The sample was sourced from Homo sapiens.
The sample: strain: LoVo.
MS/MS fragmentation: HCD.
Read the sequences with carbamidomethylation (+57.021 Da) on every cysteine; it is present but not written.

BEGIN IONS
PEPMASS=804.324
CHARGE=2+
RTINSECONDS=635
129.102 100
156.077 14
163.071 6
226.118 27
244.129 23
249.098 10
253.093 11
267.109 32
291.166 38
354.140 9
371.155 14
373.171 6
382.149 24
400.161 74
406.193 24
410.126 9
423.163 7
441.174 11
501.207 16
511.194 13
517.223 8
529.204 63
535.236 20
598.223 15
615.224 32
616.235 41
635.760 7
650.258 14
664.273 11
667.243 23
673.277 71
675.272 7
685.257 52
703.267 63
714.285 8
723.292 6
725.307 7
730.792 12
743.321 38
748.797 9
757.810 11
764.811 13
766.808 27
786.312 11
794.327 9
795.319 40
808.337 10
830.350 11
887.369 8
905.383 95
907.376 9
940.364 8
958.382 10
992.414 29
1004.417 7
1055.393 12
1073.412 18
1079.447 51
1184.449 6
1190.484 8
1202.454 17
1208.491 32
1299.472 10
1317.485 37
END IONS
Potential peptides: {"FDHESSPGTDEDKSG": 0.99}
PTMs: none
Elemental formula: C65H94N18O30
Calculated mass: 1606.6383 Da
Backbone bonds with an ion: 13 of 14
Protein: Peptidyl-prolyl cis-trans isomerase G (PPIG, Q13427)
Organism: Homo sapiens
Neutral mass: 1606.633 Da
Fragment annotation: 163.071 -> y2, 291.166 -> y3, 406.193 -> y4, 535.236 -> y5, 650.258 -> y6, 808.337 -> y8, 905.383 -> y9, 992.414 -> y10, 1079.447 -> y11, 1208.491 -> y12, 673.277 -> y13++, 730.792 -> y14++, 400.161 -> b3, 529.204 -> b4, 616.235 -> b5, 703.267 -> b6, 958.382 -> b9, 1073.412 -> b10, 1202.454 -> b11, 1317.485 -> b12, 723.292 -> b13++, 766.808 -> b14++, 517.223 -> y5-H2O, 887.369 -> y9-H2O, 1190.484 -> y12-H2O, 664.273 -> y13-H2O++, 382.149 -> b3-H2O, 511.194 -> b4-H2O, 598.223 -> b5-H2O, 685.257 -> b6-H2O, 1184.449 -> b11-H2O, 1299.472 -> b12-H2O, 714.285 -> b13-H2O++, 757.810 -> b14-H2O++, 501.207 -> a4, 675.272 -> a6, 795.319 -> precursor-H2O++, 244.129 -> internal DK, 249.098 -> internal HE-H2O, 253.093 -> internal DH, 267.109 -> internal HE, 354.140 -> internal HES, 371.155 -> internal PGTD, 373.171 -> internal EDK, 441.174 -> internal HESS, 615.224 -> internal PGTDED